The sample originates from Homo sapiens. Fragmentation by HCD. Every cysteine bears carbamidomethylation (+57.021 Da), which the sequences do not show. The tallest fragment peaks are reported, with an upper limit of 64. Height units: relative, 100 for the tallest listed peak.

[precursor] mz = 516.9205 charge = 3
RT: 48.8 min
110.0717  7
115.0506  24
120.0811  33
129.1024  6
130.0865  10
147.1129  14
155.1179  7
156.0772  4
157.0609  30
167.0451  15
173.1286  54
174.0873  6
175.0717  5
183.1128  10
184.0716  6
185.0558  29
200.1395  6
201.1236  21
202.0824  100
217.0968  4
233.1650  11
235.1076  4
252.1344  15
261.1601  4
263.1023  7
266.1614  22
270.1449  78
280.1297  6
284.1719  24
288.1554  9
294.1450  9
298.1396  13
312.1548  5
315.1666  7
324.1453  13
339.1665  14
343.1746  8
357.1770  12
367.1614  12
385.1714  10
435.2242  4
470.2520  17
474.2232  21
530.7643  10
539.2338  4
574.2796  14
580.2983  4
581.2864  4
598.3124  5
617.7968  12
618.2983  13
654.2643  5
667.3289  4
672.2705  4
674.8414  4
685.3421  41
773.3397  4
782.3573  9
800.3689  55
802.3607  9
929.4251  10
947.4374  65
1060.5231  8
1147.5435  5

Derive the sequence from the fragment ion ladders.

The precursor is at m/z 516.9205, its charge is 3+, and its neutral mass is 1547.740 Da.

We read the y series from the C-terminus, starting from water plus a proton (19.018):
y1 147.1129: +128.0951 = K
y2 284.1719: +137.0590 = H
y3 470.2520: +186.0801 = W
y4 598.3124: +128.0604 = Q
y5 685.3421: +87.0297 = S
y6 800.3689: +115.0268 = D
y7 947.4374: +147.0685 = F
y8 1060.5231: +113.0857 = L/I
y9 1147.5435: +87.0204 = S
From the last y ion up to MH+: 401.20 = a gap of unknown composition

Reading the b ions from the N-terminus, with a proton (1.007) as the start:
b2 202.0824: +201.0751 = maybe N + S; order not shown
b3 315.1666: +113.0842 = L/I

Joining the ladders at b 315.1666 and y 1147.5435: 87.04 = S

So far the sequence reads [201.0751]LSSLFDSQWHK, with masses in place of the unread parts. Read L as L or I.

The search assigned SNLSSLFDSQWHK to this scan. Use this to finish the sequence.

SN weighs 201.075, for the gap of 201.0751.
Whole peptide: calculated 1547.737 Da, measured 1547.740.

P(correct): 0.99
Assigned peaks: {"110.07": "H immonium", "120.08": "F immonium", "129.10": "y1-H2O", "130.09": "y1-NH3", "147.11": "y1", "157.06": "SS-H2O internal", "173.13": "LS-CO internal", "174.09": "a2", "175.07": "SS internal", "183.11": "LS-H2O internal", "184.07": "b2-H2O", "185.06": "b2-NH3", "201.12": "LS internal", "202.08": "b2", "233.17": "LF-CO internal", "235.11": "FD-CO internal", "261.16": "LF internal", "263.10": "FD internal", "266.16": "y2-H2O", "270.14": "LSS-H2O internal", "284.17": "y2", "288.16": "LSS internal", "298.14": "b3-NH3", "315.17": "b3", "324.15": "WH internal", "343.17": "y5^2", "385.17": "b4-NH3", "435.22": "SSLF internal", "470.25": "y3", "474.22": "y7^2", "530.76": "y8^2", "539.23": "SQWH internal", "574.28": "y9^2", "580.30": "y4-H2O", "581.29": "y4-NH3", "598.31": "y4", "617.80": "y10^2", "618.30": "y10^2 iso1", "667.33": "y5-H2O", "685.34": "y5", "782.36": "y6-H2O", "800.37": "y6", "929.43": "y7-H2O", "947.44": "y7", "1060.52": "y8", "1147.54": "y9"}